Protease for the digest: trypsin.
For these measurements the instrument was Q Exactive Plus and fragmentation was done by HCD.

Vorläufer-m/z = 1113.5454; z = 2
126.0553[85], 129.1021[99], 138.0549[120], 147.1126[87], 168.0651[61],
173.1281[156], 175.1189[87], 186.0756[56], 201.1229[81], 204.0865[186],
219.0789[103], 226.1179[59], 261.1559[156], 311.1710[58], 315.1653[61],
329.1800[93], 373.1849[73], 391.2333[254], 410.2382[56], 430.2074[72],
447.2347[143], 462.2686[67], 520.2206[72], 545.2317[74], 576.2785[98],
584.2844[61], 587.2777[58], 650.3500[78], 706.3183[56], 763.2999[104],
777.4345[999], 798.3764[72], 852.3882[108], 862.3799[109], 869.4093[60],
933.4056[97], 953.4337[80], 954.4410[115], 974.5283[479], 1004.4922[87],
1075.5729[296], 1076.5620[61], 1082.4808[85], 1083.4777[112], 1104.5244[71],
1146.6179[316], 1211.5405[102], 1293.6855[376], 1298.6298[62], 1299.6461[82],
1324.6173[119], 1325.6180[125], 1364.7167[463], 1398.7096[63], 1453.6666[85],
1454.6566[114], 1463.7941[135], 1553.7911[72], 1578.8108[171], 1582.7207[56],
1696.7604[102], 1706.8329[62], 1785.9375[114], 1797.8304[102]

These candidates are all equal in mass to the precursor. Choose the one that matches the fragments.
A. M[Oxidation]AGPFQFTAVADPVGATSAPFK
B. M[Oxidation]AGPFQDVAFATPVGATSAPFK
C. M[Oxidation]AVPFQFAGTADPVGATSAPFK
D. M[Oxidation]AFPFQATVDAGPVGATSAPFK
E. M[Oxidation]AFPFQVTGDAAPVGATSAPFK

Candidate B. How many b and y ions does each candidate match? 8 for A, 16 for B, 6 for C, 6 for D and 6 for E.

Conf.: 0.99
Identified fragments:
- 129.1021: y1-H2O
- 147.1126: y1
- 219.0789: b2
- 226.1179: internal AGP
- 329.1800: internal VGAT
- 373.1849: internal PFQ
- 391.2333: y3
- 430.2074: internal GPFQ
- 462.2686: y4
- 520.2206: b5
- 584.2844: b6-CH4SO
- 587.2777: internal PFQDV
- 650.3500: y6
- 763.2999: b7
- 798.3764: b8-CH4SO
- 862.3799: b8
- 869.4093: b9-CH4SO
- 933.4056: b9
- 974.5283: y10
- 1075.5729: y11
- 1146.6179: y12
- 1293.6855: y13
- 1364.7167: y14
- 1463.7941: y15
- 1578.8108: y16